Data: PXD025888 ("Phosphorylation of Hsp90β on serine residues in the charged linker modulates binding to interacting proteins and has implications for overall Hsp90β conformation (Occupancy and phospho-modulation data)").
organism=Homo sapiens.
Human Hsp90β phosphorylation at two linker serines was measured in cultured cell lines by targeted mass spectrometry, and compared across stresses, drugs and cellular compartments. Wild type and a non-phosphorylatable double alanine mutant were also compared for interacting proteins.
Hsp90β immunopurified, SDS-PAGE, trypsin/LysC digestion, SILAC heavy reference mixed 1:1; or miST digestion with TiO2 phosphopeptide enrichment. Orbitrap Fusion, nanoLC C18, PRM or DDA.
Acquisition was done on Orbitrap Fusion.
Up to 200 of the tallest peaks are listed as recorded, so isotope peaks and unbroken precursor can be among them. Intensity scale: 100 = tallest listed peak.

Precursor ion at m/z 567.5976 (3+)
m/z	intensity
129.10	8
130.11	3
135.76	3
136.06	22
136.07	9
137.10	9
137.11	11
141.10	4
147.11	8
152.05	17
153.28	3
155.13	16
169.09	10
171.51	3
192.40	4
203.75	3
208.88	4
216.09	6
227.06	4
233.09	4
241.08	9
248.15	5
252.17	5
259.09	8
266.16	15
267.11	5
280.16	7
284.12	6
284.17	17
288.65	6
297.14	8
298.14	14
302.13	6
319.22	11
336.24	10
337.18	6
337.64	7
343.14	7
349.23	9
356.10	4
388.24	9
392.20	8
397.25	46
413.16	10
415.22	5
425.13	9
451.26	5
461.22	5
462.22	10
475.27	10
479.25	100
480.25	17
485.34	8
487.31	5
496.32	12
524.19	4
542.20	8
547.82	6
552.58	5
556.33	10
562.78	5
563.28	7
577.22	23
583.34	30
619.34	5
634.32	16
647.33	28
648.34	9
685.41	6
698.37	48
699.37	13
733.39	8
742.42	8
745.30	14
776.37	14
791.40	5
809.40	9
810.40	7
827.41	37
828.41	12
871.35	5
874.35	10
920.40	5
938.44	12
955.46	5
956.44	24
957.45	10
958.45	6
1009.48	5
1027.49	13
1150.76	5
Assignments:
155.13 y1
284.17 y2
397.25 y3
496.32 y4
583.34 y5
698.37 y6
827.41 y7
956.44 y8
1027.49 y9
562.78 y10 2+
297.14 b2
577.22 b4
337.64 b5 2+
745.30 b6
874.35 b7
137.11 y1-H2O
266.16 y2-H2O
809.40 y7-H2O
938.44 y8-H2O
1009.48 y9-H2O
479.25 b4-H3PO4
288.65 b5-H3PO4 2+
647.33 b6-H3PO4
776.37 b7-H3PO4
141.10 PA-CO internal
169.09 PA internal
241.08 EE-H2O internal
259.09 EE internal
284.12 DSV-H2O internal
298.14 PAE internal
302.13 DSV internal
415.22 DSVL internal
542.20 PAEED internal
480.25 b4-H3PO4 13C
648.34 b6-H3PO4 13C
699.37 y6 13C
810.40 y7-H2O 13C
828.41 y7 13C
957.45 y8 13C
958.45 y8 13C2
Likeliest peptide: K[Label:13C(6)15N(2)]C[Carbamidomethyl]S[Phospho]LPAEEDSVLEK[Label:13C(6)15N(2)] (0.99)
PTMs: a heavy SILAC label on K1, carbamidomethylation on C2, phosphorylation on S3 and a heavy SILAC label on K14; Formula: C55[13C]12H114N13[15N]4O29PS; Calculated monoisotopic mass: 1699.7711 Da; Precursor error: -0.1 ppm; Intensity explained: 65%; Backbone bonds with an ion: 11 of 13; Protein match: Microtubule-associated protein 4 (MAP4, P27816); Position in protein: 634-647; Observed mass: 1699.771 Da